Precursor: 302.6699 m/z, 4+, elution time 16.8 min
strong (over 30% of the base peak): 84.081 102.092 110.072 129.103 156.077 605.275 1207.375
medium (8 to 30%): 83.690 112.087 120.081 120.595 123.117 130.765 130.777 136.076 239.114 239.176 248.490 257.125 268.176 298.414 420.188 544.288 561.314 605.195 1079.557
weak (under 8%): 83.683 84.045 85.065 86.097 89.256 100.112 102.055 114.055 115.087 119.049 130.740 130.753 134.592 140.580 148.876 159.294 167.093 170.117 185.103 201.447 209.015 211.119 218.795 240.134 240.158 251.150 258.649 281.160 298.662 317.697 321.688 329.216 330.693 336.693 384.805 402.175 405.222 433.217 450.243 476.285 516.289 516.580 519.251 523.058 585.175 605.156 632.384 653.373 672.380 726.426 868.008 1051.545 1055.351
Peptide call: KRFEKVYTH
Estimated probability: 0.99
Chemical formula: C56H86N16O14; Calculated monoisotopic mass: 1206.6509 Da; Matched intensity: 50%; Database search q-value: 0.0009
Fragment ions:
84.045: imm E-H2O
84.081: imm K-NH3
102.055: imm E
110.072: imm H
112.087: imm R-NH3
120.081: imm F
134.592: b2-NH3^2+
136.076: imm Y
156.077: y1
239.114: y2-H2O
257.125: y2
268.176: b2-NH3
281.160: b4^2+
298.414: precursor-NH3^4+
298.662: precursor-NH3^4+ iso1
336.693: b5-NH3^2+
402.175: y3-H2O
420.188: y3
433.217: int RFE
519.251: y4
544.288: b4-NH3
561.314: b4
672.380: b5-NH3
1079.557: y8

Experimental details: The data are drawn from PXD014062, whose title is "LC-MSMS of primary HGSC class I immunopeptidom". Derived from Homo sapiens. Conditions of this sample: material: ovarian tumor tissue; clinical group: high-grade serous ovarian carcinoma; extract: MHC class I immunoprecipitated peptides (W6/32). The peptides were measured without protease digestion. Analysis was carried out on Q Exactive HF.